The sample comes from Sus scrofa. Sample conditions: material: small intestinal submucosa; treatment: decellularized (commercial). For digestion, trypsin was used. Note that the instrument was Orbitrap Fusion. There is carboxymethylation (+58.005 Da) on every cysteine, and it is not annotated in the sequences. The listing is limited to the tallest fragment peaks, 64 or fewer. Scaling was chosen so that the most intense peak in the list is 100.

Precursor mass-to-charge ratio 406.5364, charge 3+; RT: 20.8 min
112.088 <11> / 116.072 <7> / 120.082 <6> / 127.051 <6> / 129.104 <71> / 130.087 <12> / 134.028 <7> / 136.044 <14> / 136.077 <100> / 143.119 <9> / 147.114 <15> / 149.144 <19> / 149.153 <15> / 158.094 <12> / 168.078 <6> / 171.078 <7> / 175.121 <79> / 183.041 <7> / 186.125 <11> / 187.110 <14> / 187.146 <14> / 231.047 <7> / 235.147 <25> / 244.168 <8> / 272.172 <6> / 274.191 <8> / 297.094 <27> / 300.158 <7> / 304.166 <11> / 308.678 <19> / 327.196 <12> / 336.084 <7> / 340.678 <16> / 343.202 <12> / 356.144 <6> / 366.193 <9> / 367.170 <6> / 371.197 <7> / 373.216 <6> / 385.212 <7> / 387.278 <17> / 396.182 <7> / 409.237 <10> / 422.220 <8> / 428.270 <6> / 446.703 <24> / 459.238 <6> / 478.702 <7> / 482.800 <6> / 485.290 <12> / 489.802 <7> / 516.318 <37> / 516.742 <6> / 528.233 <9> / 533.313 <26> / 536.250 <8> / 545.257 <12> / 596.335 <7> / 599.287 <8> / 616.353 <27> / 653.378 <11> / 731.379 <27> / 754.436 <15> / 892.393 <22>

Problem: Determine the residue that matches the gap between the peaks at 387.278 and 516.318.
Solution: Delta = 129.040; match: glutamate (E) (residue mass 129.043).

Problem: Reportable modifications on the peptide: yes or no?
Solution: Yes - dioxidation on M4.

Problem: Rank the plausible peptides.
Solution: KGDM[+31.9898]THELVR (confidence 90%)

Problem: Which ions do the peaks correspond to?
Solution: y1 +R = 175.121 | y2 +V = 274.191 | y3 +L = 387.278 | y4 +E = 516.318 | y5 +H = 653.378 | y5 2+ = 327.196 | y6 +T = 754.436 | y7 2+ +M[+31.9898] = 459.238 | y8 2+ +D = 516.742 | y9 2+ +G = 545.257 | b2 +KG = 186.125 | y1-NH3 = 158.094 | y9-H2O 2+ = 536.250 | immonium R-NH3 = 112.088

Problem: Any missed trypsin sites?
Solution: The count is 1, after K1.

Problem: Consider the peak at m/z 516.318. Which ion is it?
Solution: m/z 516.318 is assigned as y4, that is, the last 4 residues (ELVR), charge 1+.

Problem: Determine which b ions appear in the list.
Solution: b2.